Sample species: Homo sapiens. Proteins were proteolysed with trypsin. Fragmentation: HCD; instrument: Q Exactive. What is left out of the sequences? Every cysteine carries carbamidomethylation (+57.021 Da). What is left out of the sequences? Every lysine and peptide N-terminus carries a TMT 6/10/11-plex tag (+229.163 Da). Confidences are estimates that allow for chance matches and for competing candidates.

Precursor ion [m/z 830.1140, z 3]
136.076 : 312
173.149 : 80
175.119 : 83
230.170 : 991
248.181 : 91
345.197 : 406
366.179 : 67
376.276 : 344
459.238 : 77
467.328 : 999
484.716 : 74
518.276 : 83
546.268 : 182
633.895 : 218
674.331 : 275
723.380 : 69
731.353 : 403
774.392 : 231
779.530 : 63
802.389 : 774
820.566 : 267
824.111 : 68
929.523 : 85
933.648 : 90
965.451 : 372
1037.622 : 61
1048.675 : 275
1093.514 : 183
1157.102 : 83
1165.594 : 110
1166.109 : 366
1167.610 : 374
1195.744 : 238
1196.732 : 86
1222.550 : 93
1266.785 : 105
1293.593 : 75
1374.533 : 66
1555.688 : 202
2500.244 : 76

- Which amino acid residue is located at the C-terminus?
  Residue: lysine (K).

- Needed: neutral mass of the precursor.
  It is 2487.320 Da, since (m/z − 1.00728) × 3 gives that value.

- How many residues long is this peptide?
  Its length is 16 residues.

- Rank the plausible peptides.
  DNSQGAYQEAFDISKK
Chance of being right: 0.99

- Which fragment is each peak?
  imm Y 136.076
tag ion 230.170
b1 345.197
y1 376.276
b2 459.238
y4(2+) 467.328
a3 518.276
b3 546.268
y7(2+) 633.895
b4 674.331
b5 731.353
a6 774.392
b6 802.389
y3 820.566
parent-H2O(3+) 824.111
y4 933.648
b7 965.451
y5 1048.675
b8 1093.514
y6 1195.744
b9 1222.550
y7 1266.785
b10 1293.593
b12 1555.688

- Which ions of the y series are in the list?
  y1, y3, y4, y5, y6 and y7.

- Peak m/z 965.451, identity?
  For m/z 965.451, the assignment is b7: the first 7 residues (DNSQGAY), charge 1+.